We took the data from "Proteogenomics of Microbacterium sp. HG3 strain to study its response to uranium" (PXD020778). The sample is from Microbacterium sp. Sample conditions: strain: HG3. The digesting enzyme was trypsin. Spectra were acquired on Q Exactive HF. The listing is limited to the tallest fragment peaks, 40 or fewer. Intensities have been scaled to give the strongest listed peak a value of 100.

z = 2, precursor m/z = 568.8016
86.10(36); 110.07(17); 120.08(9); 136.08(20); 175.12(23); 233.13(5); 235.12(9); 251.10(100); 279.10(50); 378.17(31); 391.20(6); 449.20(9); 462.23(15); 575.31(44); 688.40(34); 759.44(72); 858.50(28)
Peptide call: DYVALLASER
Reliability: high
Modified residues: none
Chemical formula: C50H81N13O17
Calculated mass: 1135.5873 Da
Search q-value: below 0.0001
Observed mass: 1135.589 Da
Identified fragments: 251.10 a2; 759.44 y7; 279.10 b2; 575.31 y5; 86.10 Imm-L/I; 688.40 y6; 378.17 b3; 858.50 y8; 175.12 y1; 136.08 Imm-Y; 462.23 y4; 449.20 b4; 391.20 y3